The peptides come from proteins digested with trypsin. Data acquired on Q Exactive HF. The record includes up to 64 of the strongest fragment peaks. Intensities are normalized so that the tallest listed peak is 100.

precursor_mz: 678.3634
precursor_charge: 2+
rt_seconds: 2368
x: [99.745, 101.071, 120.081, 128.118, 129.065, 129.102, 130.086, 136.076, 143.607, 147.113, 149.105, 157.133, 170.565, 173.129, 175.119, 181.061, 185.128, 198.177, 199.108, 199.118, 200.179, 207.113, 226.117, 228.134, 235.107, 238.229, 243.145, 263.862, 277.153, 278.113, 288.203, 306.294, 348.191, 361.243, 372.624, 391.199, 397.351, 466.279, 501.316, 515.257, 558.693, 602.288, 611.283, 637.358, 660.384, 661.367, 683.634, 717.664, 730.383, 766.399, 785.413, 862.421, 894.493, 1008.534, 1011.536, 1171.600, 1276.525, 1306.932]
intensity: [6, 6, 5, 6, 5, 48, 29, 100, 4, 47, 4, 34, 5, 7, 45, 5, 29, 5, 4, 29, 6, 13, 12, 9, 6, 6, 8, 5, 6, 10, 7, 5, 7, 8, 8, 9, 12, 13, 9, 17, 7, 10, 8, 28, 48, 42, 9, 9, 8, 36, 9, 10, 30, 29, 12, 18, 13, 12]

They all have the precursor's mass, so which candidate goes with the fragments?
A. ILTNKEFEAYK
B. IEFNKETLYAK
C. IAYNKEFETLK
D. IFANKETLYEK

C, sequence IAYNKEFETLK. The number of matched b and y ions is 1 for A, 2 for B, 9 for C and 1 for D.

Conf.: confident
Peak labels:
- 120.081: immonium F
- 129.102: y1-18
- 130.086: y1-17
- 136.076: immonium Y
- 147.113: y1
- 157.133: a2
- 185.128: b2
- 207.113: int(AY-28)
- 235.107: int(AY)
- 243.145: int(NK)
- 278.113: int(YN)
- 348.191: b3
- 361.243: y3
- 637.358: y5
- 766.399: y6
- 894.493: y7
- 1008.534: y8
- 1171.600: y9